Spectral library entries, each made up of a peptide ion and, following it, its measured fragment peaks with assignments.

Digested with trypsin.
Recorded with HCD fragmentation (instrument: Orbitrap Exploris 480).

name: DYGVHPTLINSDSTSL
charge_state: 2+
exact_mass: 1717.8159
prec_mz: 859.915
msms:
  120.0807: 79
  129.1022: 31
  130.0863: 6
  132.1018: 10  # y1
  136.0758: 100  # immonium Y
  147.1131: 6
  153.0657: 5
  161.0928: 5
  171.0763: 17
  173.1286: 10
  175.1192: 24
  181.0973: 22
  184.0724: 5
  189.0871: 14
  200.1404: 7
  201.1234: 10  # y2-H2O
  202.0818: 13
  203.0654: 8
  217.0821: 5
  219.1303: 8  # y2
  219.1530: 62
  228.1344: 7
  228.9662: 7
  237.1237: 5
  247.1437: 32
  251.1022: 18  # a2
  258.1089: 7
  272.0891: 5
  275.1027: 5
  279.0992: 5  # b2
  284.1622: 5
  292.1295: 28
  317.1103: 6  # internal-NSD
  320.1825: 5  # y3
  336.1170: 7  # b3
  405.2284: 6
  410.2079: 5
  435.2295: 5
  538.2703: 5
  544.2492: 7  # a5
  572.2452: 25  # b5
  599.3011: 5  # b11 2+
  621.3014: 9
  652.3631: 5
  663.3580: 6
  669.3158: 6
  734.3962: 8
  741.3787: 5
  742.3534: 5  # b14-NH3 2+
  745.3690: 9
  755.4396: 5
  767.3954: 8
  770.3450: 8  # b7
  772.3897: 13
  804.3965: 6
  828.4171: 10
  829.9030: 9
  842.4557: 9
  851.4330: 6
  855.4406: 7  # a8
  861.8990: 8
  865.4221: 18  # b8-H2O
  878.4415: 5
  883.4316: 32  # b8
  922.9352: 32
  946.4261: 5
  953.5438: 27
  954.9353: 27
  956.4572: 5
  988.4543: 40
  996.5148: 52  # b9
  1009.5573: 11
  1020.4553: 34
  1034.5256: 5
  1043.9808: 13
  1052.4918: 19
  1052.9806: 19
  1068.5708: 11
  1075.9647: 12
  1076.9822: 5
  1078.5402: 6
  1084.4916: 11
  1092.5894: 6
  1108.6235: 6
  1110.5609: 23  # b10
  1116.5192: 6
  1134.0219: 46
  1135.4871: 7
  1166.0210: 22
  1179.5784: 5  # b11-H2O
  1197.6010: 20  # b11
  1295.6086: 5  # b12-NH3
  1312.6217: 23  # b12
  1313.6082: 10
  1325.7052: 5
  1381.6447: 9  # b13-H2O
  1387.6769: 8
  1399.6498: 9  # b13
  1454.7428: 5
  1483.6969: 5  # b14-NH3
How sure: very strong

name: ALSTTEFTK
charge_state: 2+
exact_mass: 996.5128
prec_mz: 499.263
msms:
  120.0806: 6  # immonium F
  129.1024: 5  # y1-H2O
  130.0861: 4  # y1-NH3
  136.0760: 1
  143.0815: 2
  147.1129: 6  # y1
  157.1336: 100  # a2
  161.0924: 2  # internal-ST-CO
  167.0820: 2
  171.0761: 1  # internal-ST-H2O
  173.1282: 2  # internal-LS-CO
  175.1199: 2
  185.0940: 2  # internal-TT-H2O
  185.1286: 26  # b2
  189.0876: 2  # internal-ST
  201.1238: 2  # internal-LS
  203.1031: 1  # internal-TT
  210.0254: 1
  213.0852: 1  # internal-TE-H2O
  221.1285: 2  # internal-FT-CO
  228.9883: 3
  230.1500: 2  # y2-H2O
  231.0975: 3  # internal-TE
  244.1655: 1  # a3
  248.1603: 10  # y2
  249.1233: 3  # internal-FT
  254.1127: 2
  254.1458: 1
  272.1242: 3
  272.1597: 2  # b3
  277.1184: 1  # internal-EF
  322.1876: 1
  345.6758: 2
  360.1566: 1  # internal-TEF-H2O
  365.1429: 1
  373.1699: 1
  376.1863: 1
  377.2182: 1  # y3-H2O
  378.1656: 3  # internal-TEF
  383.1548: 3
  389.1943: 7
  395.2281: 13  # y3
  398.1979: 1  # y7-H2O 2+
  401.1675: 5
  419.1779: 6  # internal-STTE
  423.2358: 1
  451.2203: 1
  454.7402: 2  # y8-H2O 2+
  461.2049: 1
  479.2136: 1  # internal-TTEF
  506.2603: 2  # y4-H2O
  524.2727: 7  # y4
  530.2242: 2
  538.2504: 1
  548.2323: 2
  566.2454: 1
  625.3196: 12  # y5
  631.2698: 2
  649.2842: 1
  667.2919: 2
  681.3688: 1
  708.3524: 2  # y6-H2O
  726.3677: 11  # y6
  749.3451: 2
  760.3489: 2
  761.3656: 1
  777.3737: 5
  795.3914: 5  # y7-H2O
  796.3832: 2
  813.3979: 67  # y7
  814.5937: 1
  823.3856: 3
  850.3914: 2
  926.4762: 2  # y8
How sure: very strong

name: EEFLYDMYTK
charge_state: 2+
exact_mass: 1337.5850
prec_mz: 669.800
msms:
  120.0806: 43  # immonium F
  127.0864: 4
  129.0662: 3
  129.1022: 17  # y1-H2O
  130.0861: 6  # y1-NH3
  136.0758: 26  # immonium Y
  143.1178: 3
  147.1128: 11  # y1
  155.0816: 9
  158.0924: 5
  165.0693: 55
  167.0812: 3
  169.1335: 3
  173.1281: 3
  175.1190: 38
  184.0715: 3
  185.1649: 10
  187.1075: 3
  195.0757: 8
  197.1276: 3
  199.1799: 3
  201.1228: 5
  211.1442: 3
  212.1027: 10
  213.0865: 6
  213.1595: 6
  215.1135: 5
  228.1337: 3
  229.1152: 3
  231.0979: 9  # a2
  232.1402: 14
  233.1643: 5
  241.0826: 5  # b2-H2O
  248.1601: 7  # y2
  249.1590: 7
  254.0761: 3
  258.0903: 4
  259.0746: 8
  259.0951: 6  # b2
  268.1653: 19
  272.1350: 7
  276.1010: 30
  277.1537: 4
  279.0978: 3
  282.0725: 8
  289.1606: 4
  292.0938: 3
  299.0982: 4
  310.1031: 5
  327.1296: 10
  329.1933: 14
  342.2032: 5
  345.2241: 54
  353.1451: 5
  353.2545: 9
  356.0903: 4
  373.1172: 3
  374.1009: 5
  378.1647: 4  # a3
  381.2481: 5
  385.2187: 6
  388.1496: 4  # b3-H2O
  391.1268: 40
  392.1245: 4
  392.1865: 4
  409.1674: 3
  410.1339: 4
  411.2231: 6  # y3
  426.1965: 4
  427.1700: 3
  444.2213: 6
  455.1571: 3
  460.2508: 23
  462.2001: 13
  478.2687: 3
  490.1963: 15
  491.2510: 3
  505.2662: 4
  542.2629: 7  # y4
  573.3348: 34
  634.3657: 3
  635.3602: 3
  637.8373: 4
  651.3936: 10
  652.3805: 31
  653.2578: 3
  657.2898: 9  # y5
  686.4205: 44
  750.3511: 3
  820.3532: 18  # y6
  849.4822: 100
  933.4385: 7  # y7
  948.5554: 39
  1012.4495: 3
  1061.5271: 3
  1063.5779: 63
  1080.5055: 4  # y8
  1174.6093: 13
  1191.6359: 9
  1201.6206: 10
How sure: very strong

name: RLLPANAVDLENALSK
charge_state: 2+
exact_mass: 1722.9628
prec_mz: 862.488
msms:
  120.0807: 9
  129.1020: 44  # y1-H2O
  130.0859: 21  # y1-NH3
  136.0757: 10
  147.1128: 38  # y1
  158.0926: 5  # internal-AN-CO
  175.1186: 9
  175.1439: 6
  186.0870: 7  # internal-AN
  201.1227: 13  # internal-LS
  216.1335: 17  # y2-H2O
  226.0824: 5  # internal-EN-H2O
  228.0976: 21
  229.1181: 9  # internal-DL
  231.0980: 5
  234.1445: 93  # y2
  243.1344: 6  # internal-LE
  244.0932: 8  # internal-EN
  244.1630: 8
  260.0695: 9
  270.1927: 5  # b2
  276.1922: 5
  283.1414: 4  # internal-PAN
  299.1731: 4  # internal-NAL
  315.1301: 5  # internal-ENA
  347.2285: 38  # y3
  355.2819: 5  # a3
  357.1790: 6  # internal-LEN
  358.1588: 7  # internal-DLE
  368.7268: 13
  383.2766: 39  # b3
  418.2638: 26  # y4
  432.2301: 7
  447.2568: 21
  472.2064: 4  # internal-DLEN
  475.7738: 23  # b9 2+
  502.2295: 9
  520.2448: 4
  532.3122: 39  # y5
  543.2448: 5
  551.3701: 5  # b5
  568.2698: 6  # internal-PANAVD
  596.8355: 23  # b11 2+
  601.2967: 10
  619.3032: 6
  633.3325: 12
  653.8563: 13  # b12 2+
  661.3534: 7  # y6
  665.4086: 13  # b6
  666.3411: 16
  680.3799: 4
  680.8691: 6  # b13-NH3 2+
  689.3780: 81  # b13 2+
  690.3592: 31
  703.2180: 7
  706.3375: 5
  721.2288: 5
  736.4459: 21  # b7
  747.4122: 13
  759.3784: 5
  774.4323: 17  # y7
  777.3874: 88
  797.4338: 4
  798.4522: 20
  807.5205: 9  # a8
  810.3970: 5
  816.3031: 5
  818.4599: 5
  834.4247: 16
  835.5161: 43  # b8
  844.4213: 11
  844.9730: 5
  853.4885: 26  # precursor-H2O 2+
  853.9782: 45  # precursor-NH3 2+
  889.4642: 9  # y8
  890.4711: 51
  924.4425: 4
  933.5084: 8  # b9-NH3
  950.5410: 100  # b9
  995.4922: 5
  1003.5551: 21
  1063.6251: 32  # b10
  1138.5232: 6
  1164.6807: 8
  1175.6509: 4  # b11-NH3
  1192.6655: 59  # b11
  1209.6997: 6
  1278.7268: 4
  1306.7101: 28  # b12
  1341.6906: 10  # y13
  1349.7528: 24  # a13
  1360.7189: 4  # b13-NH3
  1377.7488: 56  # b13
  1462.8375: 34  # a14
  1490.8324: 51  # b14
  1496.7004: 8
  1559.8649: 5  # b15-H2O
  1560.8477: 4  # b15-NH3
  1577.8591: 16  # b15
  1595.8864: 8
How sure: very strong

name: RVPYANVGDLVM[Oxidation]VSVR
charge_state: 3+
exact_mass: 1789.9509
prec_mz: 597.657
msms:
  120.0808: 33  # b2-NH3 2+
  120.2393: 5
  129.1024: 21
  130.0866: 8
  136.0760: 46  # immonium Y
  147.1135: 14
  159.0924: 7
  166.0864: 5
  175.1192: 29  # y1
  177.1023: 6
  183.1134: 6
  185.1655: 8
  186.0879: 6  # internal-AN
  186.1243: 7
  187.1082: 4  # internal-VS
  197.1306: 6  # internal-VP
  199.1083: 27
  201.1231: 21  # internal-DL-CO
  215.1406: 5
  217.0982: 5
  227.1027: 54
  228.1827: 5  # a2
  228.9802: 52
  229.1184: 15  # internal-DL
  230.0788: 7
  234.1218: 9
  240.1342: 5
  244.6512: 6
  249.1582: 5
  256.1763: 14  # b2
  262.1185: 9
  272.1241: 9  # internal-VGD
  274.1877: 11  # y2
  275.1719: 7
  278.1546: 4
  294.1694: 7  # b5 2+
  326.1717: 22
  343.1625: 6
  351.1955: 6  # b6 2+
  351.6907: 4
  353.6981: 5  # y6 2+
  361.2203: 23  # y3
  397.2094: 6
  400.7237: 7  # b7 2+
  411.1615: 6
  412.2297: 8
  460.2902: 30  # y4
  460.7344: 5
  461.2879: 5
  478.2722: 5
  488.2989: 6  # a4
  496.2571: 5
  513.2784: 12
  516.2945: 33  # b4
  524.2546: 12
  543.3231: 32  # y5-CH4SO
  553.2757: 5
  559.3415: 9
  577.3376: 5
  578.3481: 5
  587.3289: 38  # b5
  589.3245: 5
  595.3008: 5
  604.3661: 4
  607.3238: 60  # y5
  612.3482: 6
  642.3941: 32  # y6-CH4SO
  673.3776: 12  # a6
  687.3169: 11
  688.3247: 12
  690.4186: 7
  701.3725: 100  # b6
  706.3906: 32  # y6
  739.3549: 12
  740.3466: 5
  755.4742: 10  # y7-CH4SO
  765.4108: 6
  772.4517: 13  # a7
  798.4279: 15
  800.4411: 8  # b7
  819.4827: 9  # y7
  852.4505: 9
  857.4661: 6  # b8
  869.4680: 22
  870.4929: 18
  876.4763: 6
  927.5206: 38  # y9-CH4SO
  932.4024: 5
  933.4189: 14
  934.4998: 8  # y8
  955.4688: 10  # b9-NH3
  966.5076: 11
  968.5212: 27
  972.4892: 65  # b9
  991.5248: 35  # y9
  1069.5488: 5
  1085.5728: 14  # b10
  1090.4612: 5
  1097.5851: 13
  1497.4792: 4
How sure: very strong